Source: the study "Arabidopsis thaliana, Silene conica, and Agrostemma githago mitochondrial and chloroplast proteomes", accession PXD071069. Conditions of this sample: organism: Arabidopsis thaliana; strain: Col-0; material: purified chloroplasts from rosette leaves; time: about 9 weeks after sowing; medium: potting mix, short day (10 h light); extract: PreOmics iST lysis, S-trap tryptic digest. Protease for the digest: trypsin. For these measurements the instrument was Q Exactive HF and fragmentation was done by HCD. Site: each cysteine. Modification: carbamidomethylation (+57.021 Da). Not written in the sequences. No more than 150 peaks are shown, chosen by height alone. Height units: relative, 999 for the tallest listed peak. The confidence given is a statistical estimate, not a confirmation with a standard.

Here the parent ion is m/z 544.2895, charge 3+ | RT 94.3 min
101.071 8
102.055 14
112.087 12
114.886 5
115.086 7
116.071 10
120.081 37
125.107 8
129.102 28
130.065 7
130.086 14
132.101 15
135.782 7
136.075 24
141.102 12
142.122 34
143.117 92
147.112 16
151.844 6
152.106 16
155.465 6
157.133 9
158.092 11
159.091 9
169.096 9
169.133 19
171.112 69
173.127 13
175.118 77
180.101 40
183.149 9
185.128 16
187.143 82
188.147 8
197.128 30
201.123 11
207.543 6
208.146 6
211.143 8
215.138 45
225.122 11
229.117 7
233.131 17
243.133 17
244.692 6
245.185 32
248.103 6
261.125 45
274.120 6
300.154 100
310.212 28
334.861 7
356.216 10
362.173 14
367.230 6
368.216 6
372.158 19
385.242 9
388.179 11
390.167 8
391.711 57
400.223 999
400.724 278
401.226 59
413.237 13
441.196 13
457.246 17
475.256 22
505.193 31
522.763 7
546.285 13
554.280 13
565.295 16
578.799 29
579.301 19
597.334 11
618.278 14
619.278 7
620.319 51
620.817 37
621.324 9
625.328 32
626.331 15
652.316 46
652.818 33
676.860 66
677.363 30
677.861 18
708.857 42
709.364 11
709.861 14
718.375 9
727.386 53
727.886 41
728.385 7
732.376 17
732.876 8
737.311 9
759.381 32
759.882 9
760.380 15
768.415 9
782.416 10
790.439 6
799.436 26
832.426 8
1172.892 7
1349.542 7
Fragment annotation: 175.118 y1; 546.285 y4; 799.436 y6; 400.223 y6++; 578.799 y9++; 652.316 y10++; 708.857 y11++; 759.381 y12++; 215.138 b2; 475.256 b4; 158.092 y1-NH3; 782.416 y6-NH3; 391.711 y6-NH3++; 620.319 y10-CH4SO++; 676.860 y11-CH4SO++; 727.386 y12-CH4SO++; 197.128 b2-H2O; 310.212 b3-H2O; 457.246 b4-H2O; 768.415 b7-CH4SO; 187.143 a2; 225.122 int. IE-H2O; 233.131 int. IM[+15.9949]-CO; 243.133 int. IE; 261.125 int. IM[+15.9949]; 362.173 int. TIM[+15.9949]; 372.158 int. M[+15.9949]IE-H2O; 390.167 int. M[+15.9949]IE; 505.193 int. M[+15.9949]IED; 625.328 int. PRELE; 102.055 E immonium; 112.087 R-NH3 immonium; 188.147 a2 13C; 400.724 y6++ 13C; 401.226 y6++ 13C2; 579.301 y9++ 13C; 620.817 y10-CH4SO++ 13C; 621.324 y10-CH4SO++ 13C2; 626.331 int. PRELE 13C; 652.818 y10++ 13C; 677.363 y11-CH4SO++ 13C; 677.861 y11-CH4SO++ 13C2; 709.364 y11++ 13C; 709.861 y11++ 13C2; 727.886 y12-CH4SO++ 13C; 728.385 y12-CH4SO++ 13C2; 759.882 y12++ 13C; 760.380 y12++ 13C2
Assignment: LTIM[+15.9949]IEDPRELER - 99%
Modifications: oxidation on M4
Calculated mass: 1629.8396 Da
Explained intensity: 73%
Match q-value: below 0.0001
Measured neutral mass: 1629.847 Da